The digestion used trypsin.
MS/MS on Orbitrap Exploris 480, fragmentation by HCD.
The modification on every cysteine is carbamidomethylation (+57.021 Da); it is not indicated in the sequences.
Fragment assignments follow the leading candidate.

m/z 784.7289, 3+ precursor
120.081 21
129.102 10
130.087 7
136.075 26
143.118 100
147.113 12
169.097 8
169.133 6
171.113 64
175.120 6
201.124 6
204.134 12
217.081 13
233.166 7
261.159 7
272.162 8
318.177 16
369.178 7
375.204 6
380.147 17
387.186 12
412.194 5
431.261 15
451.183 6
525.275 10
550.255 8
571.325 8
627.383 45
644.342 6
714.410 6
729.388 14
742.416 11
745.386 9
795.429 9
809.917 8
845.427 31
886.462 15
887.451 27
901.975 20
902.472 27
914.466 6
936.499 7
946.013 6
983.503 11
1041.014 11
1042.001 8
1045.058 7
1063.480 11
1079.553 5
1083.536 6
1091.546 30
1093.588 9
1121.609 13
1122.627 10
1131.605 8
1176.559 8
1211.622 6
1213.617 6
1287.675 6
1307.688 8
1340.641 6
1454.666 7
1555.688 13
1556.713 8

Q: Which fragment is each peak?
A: 147.113 is y1 +K; 204.134 is y2 +G; 318.177 is y3 +N; 431.261 is y4 +L; 627.383 is y6 +PV; 742.416 is y7 +D; 745.386 is y13^2+; 809.917 is y14^2+ +E; 845.427 is y15^2+ +A; 901.975 is y16^2+ +L; 983.503 is y17^2+ +Y; 1041.014 is y18^2+ +D; 1091.546 is y19^2+ +T; 171.113 is b2 +AV; 272.162 is b3 +T; 387.186 is b4 +D; 550.255 is b5 +Y; 129.102 is y1-H2O; 130.087 is y1-NH3; 369.178 is b4-H2O; 143.118 is a2; 201.124 is internal VT; 217.081 is internal TD; 380.147 is internal TDY; 120.081 is imm(F); 136.075 is imm(Y); 902.472 is y16^2+ isotope

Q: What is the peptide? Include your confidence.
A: {"AVTDYLAETDRFEVDPVLNGK": "99%"}

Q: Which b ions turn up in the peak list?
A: b2, b3, b4 and b5.

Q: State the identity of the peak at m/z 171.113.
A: The signal at m/z 171.113 is annotated b2: the first 2 residues (AV), charge 1+.

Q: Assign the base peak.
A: The peak at m/z 143.118 is assigned to a2, which represents the first 2 residues (AV), charge 1+, minus CO.